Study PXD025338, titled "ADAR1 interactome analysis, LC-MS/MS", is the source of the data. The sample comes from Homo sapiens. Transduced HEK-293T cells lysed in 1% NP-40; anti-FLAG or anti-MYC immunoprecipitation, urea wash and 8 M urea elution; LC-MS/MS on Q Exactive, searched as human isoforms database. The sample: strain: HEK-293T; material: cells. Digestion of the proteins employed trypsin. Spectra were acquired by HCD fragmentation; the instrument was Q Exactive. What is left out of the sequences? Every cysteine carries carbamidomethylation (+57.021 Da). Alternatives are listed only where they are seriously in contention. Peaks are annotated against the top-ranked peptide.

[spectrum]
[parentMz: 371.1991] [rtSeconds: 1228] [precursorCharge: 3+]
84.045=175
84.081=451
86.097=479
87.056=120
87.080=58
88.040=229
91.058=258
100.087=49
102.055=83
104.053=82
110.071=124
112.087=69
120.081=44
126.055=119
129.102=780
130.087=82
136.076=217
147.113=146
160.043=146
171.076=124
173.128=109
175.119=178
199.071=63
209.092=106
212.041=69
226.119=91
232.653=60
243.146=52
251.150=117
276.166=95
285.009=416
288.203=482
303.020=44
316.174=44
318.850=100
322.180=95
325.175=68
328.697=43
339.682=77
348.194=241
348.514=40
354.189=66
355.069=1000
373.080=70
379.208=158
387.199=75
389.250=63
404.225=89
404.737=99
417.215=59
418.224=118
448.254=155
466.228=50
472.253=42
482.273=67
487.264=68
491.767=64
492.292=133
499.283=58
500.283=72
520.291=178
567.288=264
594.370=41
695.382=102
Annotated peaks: y_1 +R at 175.119; y_2 +T at 276.166; y_3 +Q at 404.225; y_4 +Y at 567.288; y_5 +K at 695.382; y_5++ at 348.194; y_6++ +L at 404.737; y_7++ +S at 448.254; y_8++ +S at 491.767; y_3-NH3 at 387.199; y_5-NH3++ at 339.682; b_2-H2O at 199.071; a_1 at 102.055; imm E-H2O at 84.045; imm K-NH3 at 84.081; imm L/I at 86.097; imm R-NH3 at 112.087; imm Y at 136.076
Likeliest peptide: ESSLKYQTR (confidence 0.90)
Theoretical neutral mass: 1110.5669 Da; Mass error: +7.7 ppm; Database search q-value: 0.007; Taxon: Homo sapiens; Neutral mass: 1110.575 Da; Order taken from the database: none
Another precursor seems to contribute: LHQLVMNKK, charge 3, m/z 370.89; its peaks: y_1 at 147.113; b_2 at 251.150; b_3 at 379.208; y_3 at 389.250; b_4 at 492.292; y_4 at 520.291